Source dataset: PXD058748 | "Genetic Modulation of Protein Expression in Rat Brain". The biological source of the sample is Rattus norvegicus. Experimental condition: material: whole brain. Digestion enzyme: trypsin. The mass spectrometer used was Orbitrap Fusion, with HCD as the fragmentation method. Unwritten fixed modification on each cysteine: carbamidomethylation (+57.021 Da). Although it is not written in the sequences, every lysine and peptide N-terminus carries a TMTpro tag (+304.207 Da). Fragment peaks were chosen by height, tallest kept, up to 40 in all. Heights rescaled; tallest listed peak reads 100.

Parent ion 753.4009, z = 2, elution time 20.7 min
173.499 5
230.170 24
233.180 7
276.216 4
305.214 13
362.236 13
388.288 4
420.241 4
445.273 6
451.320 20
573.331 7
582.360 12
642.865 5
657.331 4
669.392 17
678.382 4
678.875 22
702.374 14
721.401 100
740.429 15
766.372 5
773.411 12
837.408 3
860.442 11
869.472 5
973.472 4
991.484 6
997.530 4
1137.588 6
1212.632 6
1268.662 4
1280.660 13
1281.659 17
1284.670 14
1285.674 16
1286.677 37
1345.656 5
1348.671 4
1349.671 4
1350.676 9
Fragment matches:
m/z 721.401: parent-CH4SO^2
m/z 451.320: y1
m/z 669.392: y3
m/z 740.429: y4
m/z 702.374: b4-CH4SO
m/z 362.236: b1
m/z 305.214: whole tag
m/z 773.411: b5-CH4SO
m/z 582.360: y2
m/z 860.442: b6-CH4SO
m/z 573.331: b3-CH4SO
m/z 445.273: b2-CH4SO
m/z 991.484: b7-CH4SO
m/z 766.372: b4
m/z 869.472: y5
m/z 997.530: y6
m/z 837.408: b5
Peptide call: GM(+15.99)QEASMK
Certainty: high
Chemical formula: C50[13C]14H110N12[15N]4O20S2; Theoretical neutral mass: 1504.7875 Da; Protein's organism: Rattus norvegicus; Measured neutral mass: 1504.787 Da